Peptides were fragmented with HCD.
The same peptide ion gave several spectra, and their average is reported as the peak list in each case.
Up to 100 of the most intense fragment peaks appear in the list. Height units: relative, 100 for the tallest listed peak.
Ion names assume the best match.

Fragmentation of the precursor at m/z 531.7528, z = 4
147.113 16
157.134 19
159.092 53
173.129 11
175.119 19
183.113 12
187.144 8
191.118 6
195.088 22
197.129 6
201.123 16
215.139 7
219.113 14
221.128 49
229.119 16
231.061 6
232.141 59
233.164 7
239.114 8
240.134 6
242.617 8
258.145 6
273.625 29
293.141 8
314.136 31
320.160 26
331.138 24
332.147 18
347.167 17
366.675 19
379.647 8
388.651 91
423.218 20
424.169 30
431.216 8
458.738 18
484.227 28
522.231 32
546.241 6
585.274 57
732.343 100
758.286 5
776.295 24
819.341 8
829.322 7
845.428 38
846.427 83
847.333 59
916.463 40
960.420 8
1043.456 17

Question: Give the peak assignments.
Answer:
175.119: y1
232.141: y2
347.167: y3
484.227: y4
242.617: y4++
585.274: y5
293.141: y5++
732.343: y6
366.675: y6++
845.428: y7
423.218: y7++
916.463: y8
458.738: y8++
195.088: b2
332.147: b3
431.216: b4
546.241: b5
273.625: b5++
331.138: b6++
776.295: b7
388.651: b7++
847.333: b8
424.169: b8++
960.420: b9
314.136: b3-H2O
758.286: b7-H2O
379.647: b7-H2O++
829.322: b8-H2O
1043.456: b10-H2O
522.231: b10-H2O++
819.341: a8
187.144: LT-CO internal
191.118: FA-CO internal
197.129: LT-H2O internal
215.139: LT internal
219.113: FA internal
231.061: DD internal
239.114: TH internal
320.160: TFA internal

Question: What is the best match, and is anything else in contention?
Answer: HGHVDDDALTFAIFTHDGR
Chance of being right: 0.99

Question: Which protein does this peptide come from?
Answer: Sensor protein QseC (qseC, P40719), residues 78 to 96.

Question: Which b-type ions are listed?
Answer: b2, b3, b4, b5, b6, b7, b8 and b9.

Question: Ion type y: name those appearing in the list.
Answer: y1, y2, y3, y4, y5, y6, y7 and y8.